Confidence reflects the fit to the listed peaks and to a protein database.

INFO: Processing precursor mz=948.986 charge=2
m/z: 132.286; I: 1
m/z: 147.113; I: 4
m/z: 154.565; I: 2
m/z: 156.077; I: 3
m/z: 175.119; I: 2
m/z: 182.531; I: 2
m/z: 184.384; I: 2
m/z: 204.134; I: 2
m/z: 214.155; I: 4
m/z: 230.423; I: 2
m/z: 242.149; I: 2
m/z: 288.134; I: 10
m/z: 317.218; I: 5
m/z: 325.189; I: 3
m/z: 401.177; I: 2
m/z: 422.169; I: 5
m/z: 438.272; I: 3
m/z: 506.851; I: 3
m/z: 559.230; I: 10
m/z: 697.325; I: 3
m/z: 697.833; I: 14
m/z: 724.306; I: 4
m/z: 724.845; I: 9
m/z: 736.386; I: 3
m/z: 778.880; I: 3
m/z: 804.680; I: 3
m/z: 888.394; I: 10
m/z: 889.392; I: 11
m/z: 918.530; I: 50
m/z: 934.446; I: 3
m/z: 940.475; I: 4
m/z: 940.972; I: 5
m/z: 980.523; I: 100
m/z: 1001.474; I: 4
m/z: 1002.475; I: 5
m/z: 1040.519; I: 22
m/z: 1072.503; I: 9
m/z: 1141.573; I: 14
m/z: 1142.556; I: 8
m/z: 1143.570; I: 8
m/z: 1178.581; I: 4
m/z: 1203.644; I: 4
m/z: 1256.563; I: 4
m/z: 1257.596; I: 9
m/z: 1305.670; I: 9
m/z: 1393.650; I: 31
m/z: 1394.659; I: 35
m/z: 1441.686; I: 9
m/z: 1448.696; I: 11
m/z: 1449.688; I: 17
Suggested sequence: QITIYTHPSDMGHVIGK, probability 90%
Modified residues: none | Calculated mass: 1895.9564 Da | Share of listed intensity explained: 13% | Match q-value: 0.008
Ions assigned: {"y1": 147.11, "y2": 204.13, "a2": 214.16, "b2": 242.15, "y3": 317.22, "b3-H2O": 325.19, "b4-H2O": 438.27, "precursor-NH3++": 940.48, "precursor-NH3++ 13C": 940.97, "y10": 1040.52, "y13": 1441.69}

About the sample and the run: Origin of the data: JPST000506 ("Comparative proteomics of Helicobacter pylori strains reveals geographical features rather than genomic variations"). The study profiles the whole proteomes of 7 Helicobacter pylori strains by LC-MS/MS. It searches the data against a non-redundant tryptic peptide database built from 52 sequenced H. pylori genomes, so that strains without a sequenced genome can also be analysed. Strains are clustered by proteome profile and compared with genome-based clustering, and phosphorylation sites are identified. Conditions of this sample: organism: Helicobacter pylori. The protein sample was treated with trypsin for digestion.